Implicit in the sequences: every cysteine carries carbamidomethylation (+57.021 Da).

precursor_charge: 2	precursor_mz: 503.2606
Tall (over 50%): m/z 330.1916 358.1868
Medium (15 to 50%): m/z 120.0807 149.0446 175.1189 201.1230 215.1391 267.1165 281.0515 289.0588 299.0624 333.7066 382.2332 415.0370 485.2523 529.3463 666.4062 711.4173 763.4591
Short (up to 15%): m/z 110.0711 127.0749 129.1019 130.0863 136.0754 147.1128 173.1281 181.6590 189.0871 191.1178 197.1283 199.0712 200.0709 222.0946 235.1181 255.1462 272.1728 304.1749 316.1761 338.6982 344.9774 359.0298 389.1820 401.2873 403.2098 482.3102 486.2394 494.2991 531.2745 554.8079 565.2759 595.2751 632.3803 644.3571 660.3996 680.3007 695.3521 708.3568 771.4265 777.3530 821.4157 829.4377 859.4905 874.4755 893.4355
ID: MYGTAPIPR - 90%
Precursor mass error: -4.7 ppm | Matched intensity: 12% | Cleavages seen: 5 of 8 | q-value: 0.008 | Species: Mycobacterium tuberculosis | Precursor neutral mass: 1004.507 Da | Order taken from the database: G3-A5, P6-I7
Labelled peaks: 175.1189 is y1; 711.4173 is y7; 267.1165 is a2; 136.0754 is imm Y; 874.4755 is y8; 482.3102 is y4; 255.1462 is y2-NH3; 272.1728 is y2
Probable co-eluting peptide: ELPHQLLR [z=2] - 401.2873 is y3; 529.3463 is y4; 666.4062 is y5; 763.4591 is y6

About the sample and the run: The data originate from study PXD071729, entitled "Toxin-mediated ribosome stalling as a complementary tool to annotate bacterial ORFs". Taxon: Mycobacterium tuberculosis H37Rv. Protease for the digest: trypsin. The experiment used Orbitrap Eclipse as its mass spectrometer.